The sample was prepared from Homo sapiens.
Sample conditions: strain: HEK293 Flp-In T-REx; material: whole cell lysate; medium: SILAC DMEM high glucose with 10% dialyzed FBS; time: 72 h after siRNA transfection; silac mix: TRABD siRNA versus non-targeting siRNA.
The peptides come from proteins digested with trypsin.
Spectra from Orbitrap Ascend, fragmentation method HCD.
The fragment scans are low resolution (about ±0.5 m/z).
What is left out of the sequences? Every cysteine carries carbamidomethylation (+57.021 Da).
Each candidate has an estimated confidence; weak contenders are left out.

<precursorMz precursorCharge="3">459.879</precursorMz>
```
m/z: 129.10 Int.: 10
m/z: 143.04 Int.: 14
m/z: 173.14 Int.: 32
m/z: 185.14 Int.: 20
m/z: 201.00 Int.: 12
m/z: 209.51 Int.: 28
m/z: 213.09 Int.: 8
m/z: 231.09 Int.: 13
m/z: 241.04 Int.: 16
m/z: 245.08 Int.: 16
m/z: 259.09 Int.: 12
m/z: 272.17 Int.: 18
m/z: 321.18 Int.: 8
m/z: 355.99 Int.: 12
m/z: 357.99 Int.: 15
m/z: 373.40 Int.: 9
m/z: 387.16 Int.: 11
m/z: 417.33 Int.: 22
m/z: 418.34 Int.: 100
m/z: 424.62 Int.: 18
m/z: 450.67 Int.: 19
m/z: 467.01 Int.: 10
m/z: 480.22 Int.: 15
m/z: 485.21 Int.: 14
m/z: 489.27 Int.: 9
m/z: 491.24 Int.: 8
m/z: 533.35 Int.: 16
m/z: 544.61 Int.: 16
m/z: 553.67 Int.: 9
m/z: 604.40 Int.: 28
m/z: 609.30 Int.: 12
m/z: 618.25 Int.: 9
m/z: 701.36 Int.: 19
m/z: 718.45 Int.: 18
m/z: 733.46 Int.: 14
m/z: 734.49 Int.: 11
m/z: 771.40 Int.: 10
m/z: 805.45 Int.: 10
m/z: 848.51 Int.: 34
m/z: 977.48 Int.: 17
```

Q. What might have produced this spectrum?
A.
1. AAEEEDEADPK(+8.01)R(+10.01): 0.99

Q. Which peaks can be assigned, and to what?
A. {"y_3": 418.34, "y_7": 848.51, "y_5": 604.40, "y_1": 185.14, "b_3": 272.17, "y_7^2+": 424.62, "y_8": 977.48, "y_4": 533.35, "y_6": 733.46, "b_2": 143.04, "y_10-H2O^2+": 609.30, "y_9^2+": 553.67, "y_8^2+": 489.27, "y_10^2+": 618.25, "y_2": 321.18}

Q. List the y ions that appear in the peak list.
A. y1, y2, y3, y4, y5, y6, y7, y8, y9 and y10.

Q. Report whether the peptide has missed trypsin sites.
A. No, none.

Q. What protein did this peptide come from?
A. Parathymosin (PTMS, P20962), residues 82 to 93.